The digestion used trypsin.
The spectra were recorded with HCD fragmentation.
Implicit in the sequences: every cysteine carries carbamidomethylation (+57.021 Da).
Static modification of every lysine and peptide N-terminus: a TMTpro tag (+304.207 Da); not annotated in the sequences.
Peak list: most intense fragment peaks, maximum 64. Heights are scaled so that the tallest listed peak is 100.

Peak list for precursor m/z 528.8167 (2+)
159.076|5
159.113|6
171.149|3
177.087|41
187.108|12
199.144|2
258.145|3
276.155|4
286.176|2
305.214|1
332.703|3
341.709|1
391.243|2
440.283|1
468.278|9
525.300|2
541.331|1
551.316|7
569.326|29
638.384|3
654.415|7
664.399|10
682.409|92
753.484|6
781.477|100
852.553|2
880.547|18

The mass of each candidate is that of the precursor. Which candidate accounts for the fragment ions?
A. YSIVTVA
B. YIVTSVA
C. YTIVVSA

C: YTIVVSA. Matched b and y ions stand at 1 for A, 3 for B and 7 for C.

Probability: 0.98
Annotation: 781.477 -> b4; 682.409 -> b3; 177.087 -> y2; 569.326 -> b2; 880.547 -> b5; 187.108 -> internal VS; 664.399 -> b3-H2O; 468.278 -> b1; 654.415 -> a3; 551.316 -> b2-H2O; 753.484 -> a4; 159.113 -> internal VS-CO; 159.076 -> y2-H2O; 276.155 -> y3; 258.145 -> y3-H2O; 171.149 -> internal VV-CO; 199.144 -> internal VV; 852.553 -> a5; 286.176 -> internal VVS; 440.283 -> a1; 305.214 -> intact tag; 541.331 -> a2